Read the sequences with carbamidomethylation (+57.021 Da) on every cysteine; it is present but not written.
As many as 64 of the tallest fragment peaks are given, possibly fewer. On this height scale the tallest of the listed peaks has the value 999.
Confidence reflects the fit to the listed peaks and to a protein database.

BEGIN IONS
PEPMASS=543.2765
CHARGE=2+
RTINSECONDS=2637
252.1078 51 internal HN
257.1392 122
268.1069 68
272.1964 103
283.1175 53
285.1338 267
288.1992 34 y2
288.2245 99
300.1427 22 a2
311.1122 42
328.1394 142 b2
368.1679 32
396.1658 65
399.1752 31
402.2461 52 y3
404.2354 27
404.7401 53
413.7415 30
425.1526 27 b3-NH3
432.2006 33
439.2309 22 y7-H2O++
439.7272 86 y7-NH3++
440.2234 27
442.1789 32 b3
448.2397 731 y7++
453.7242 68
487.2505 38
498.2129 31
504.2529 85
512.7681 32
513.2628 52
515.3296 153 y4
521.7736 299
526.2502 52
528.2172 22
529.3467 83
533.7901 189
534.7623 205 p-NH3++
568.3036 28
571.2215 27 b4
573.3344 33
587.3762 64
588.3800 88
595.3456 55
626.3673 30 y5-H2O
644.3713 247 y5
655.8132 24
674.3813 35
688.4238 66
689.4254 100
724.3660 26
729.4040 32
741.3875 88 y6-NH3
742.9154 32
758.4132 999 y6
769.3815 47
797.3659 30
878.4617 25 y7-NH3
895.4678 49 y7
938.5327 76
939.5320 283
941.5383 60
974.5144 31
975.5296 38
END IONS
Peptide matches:
  [Carbamyl]-FHNELNLR (confidence 99%)
Modified residues: carbamylation on the N-terminus; Theoretical neutral mass: 1084.5414 Da; Precursor error: -2.7 ppm; Intensity explained: 49%; Protein's organism: Homo sapiens; Precursor neutral mass: 1084.538 Da

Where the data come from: Sample from Homo sapiens. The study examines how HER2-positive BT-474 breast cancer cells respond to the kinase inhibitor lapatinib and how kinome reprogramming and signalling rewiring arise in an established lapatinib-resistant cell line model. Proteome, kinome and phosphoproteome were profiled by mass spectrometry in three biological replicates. Recorded for this sample: strain: BT-474; material: cultured breast cancer cells; extract: full proteome, hydrophilic strong anion exchange fractionation; fraction: 7. Digestion protease: trypsin. Which fragmentation method? HCD.